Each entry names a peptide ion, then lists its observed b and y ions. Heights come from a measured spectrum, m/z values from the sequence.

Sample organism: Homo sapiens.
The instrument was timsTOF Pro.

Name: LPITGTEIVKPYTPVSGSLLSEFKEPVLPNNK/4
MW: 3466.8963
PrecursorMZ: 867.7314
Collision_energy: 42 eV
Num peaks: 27
211.144 47 b2
472.251 81 y4
585.336 97 y5
593.335 48 y10^2
684.404 10 y6
701.372 60 y12^2
712.388 59 b7
757.914 100 y13^2
781.457 22 y7
805.464 79 b15^2
825.472 52 b8
886.483 53 y16^2
910.499 33 y8
924.540 81 b9
929.999 60 y17^2
979.533 53 y18^2
1028.060 23 y19^2
1078.583 36 y20^2
1208.642 44 y22^2
1272.689 10 y23^2
1312.751 21 b12
1314.705 10 y11
1322.223 24 y24^2
1378.765 23 y25^2
1401.737 79 y12
1443.287 42 y26^2
1627.905 22 y14

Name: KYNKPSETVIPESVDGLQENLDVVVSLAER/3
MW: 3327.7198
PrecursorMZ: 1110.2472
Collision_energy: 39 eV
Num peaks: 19
534.303 28 b4
575.315 28 y5
674.383 42 y6
773.452 100 y7
792.933 42 y14^2
844.430 14 b15^2
872.520 58 y8
929.483 29 b17^2
993.513 90 b18^2
1058.034 72 b19^2
1085.055 90 y20^2
1100.631 33 y10
1160.631 98 b10
1171.597 29 b21^2
1229.111 51 b22^2
1278.645 76 b23^2
1306.177 28 y24^2
1473.758 31 b13
1641.881 19 y15

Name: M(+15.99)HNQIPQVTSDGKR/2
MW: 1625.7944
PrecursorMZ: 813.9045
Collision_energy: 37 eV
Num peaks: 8
399.145 88 b3
527.203 93 b4
640.287 74 b5
663.342 40 y6
964.467 17 b8
987.522 100 y9
1228.664 69 y11
1342.707 100 y12

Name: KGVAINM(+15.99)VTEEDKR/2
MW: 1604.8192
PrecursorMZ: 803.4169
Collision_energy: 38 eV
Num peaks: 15
303.214 100 y2
356.229 72 b4
418.241 24 y3
469.313 67 b5
547.283 33 y4
583.356 32 b6
676.326 24 y5
777.374 39 y6
829.460 24 b8
876.442 36 y7
1023.478 7 y8
1137.521 24 y9
1188.593 7 b11
1303.620 12 b12
1321.642 6 y11

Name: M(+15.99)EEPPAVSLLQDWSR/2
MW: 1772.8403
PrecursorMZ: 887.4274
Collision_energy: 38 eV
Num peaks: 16
277.085 24 b2
406.128 100 b3
503.181 27 b4
563.257 23 y4
671.271 6 b6
691.316 24 y5
770.339 29 b7
804.400 30 y6
857.371 14 b8
917.484 11 y7
1004.516 16 y8
1083.539 6 b10
1103.584 6 y9
1271.674 13 y11
1326.625 26 b12
1368.727 35 y12

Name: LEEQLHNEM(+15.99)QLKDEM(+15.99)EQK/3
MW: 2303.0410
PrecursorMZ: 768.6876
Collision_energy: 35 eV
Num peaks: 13
243.134 70 b2
462.211 94 y7^2
500.235 27 b4
582.782 61 y9^2
720.821 92 y11^2
795.319 86 y6
846.372 49 y13^2
902.914 75 y14^2
993.464 100 b8
1031.464 87 y16^2
1036.498 44 y8
1079.475 44 b17^2
1095.986 67 y17^2

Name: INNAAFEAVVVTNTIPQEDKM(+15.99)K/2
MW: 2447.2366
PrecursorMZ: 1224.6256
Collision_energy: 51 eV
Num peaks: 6
484.251 100 b5
631.320 66 b6
760.362 90 b7
831.400 86 b8
891.424 42 y7
1105.556 85 y9

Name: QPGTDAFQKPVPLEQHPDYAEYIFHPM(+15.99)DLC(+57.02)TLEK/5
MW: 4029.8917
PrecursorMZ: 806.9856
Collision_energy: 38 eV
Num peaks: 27
276.155 42 y2
283.140 24 b3
382.205 57 y6^2
384.188 18 b4
487.241 48 b9^2
490.287 58 y4
561.762 100 y9^2
570.252 45 b6
630.292 48 y10^2
650.318 19 y5
690.370 45 b13^2
717.320 35 b7
763.402 8 y6
841.899 50 y13^2
845.379 24 b8
878.429 59 y7
941.939 38 y15^2
973.474 9 b9
1023.471 34 y16^2
1025.464 47 y8
1080.984 22 y17^2
1122.517 40 y9
1129.511 31 y18^2
1169.595 51 b11
1386.669 45 b24^2
1431.659 29 y23^2
1519.728 9 y12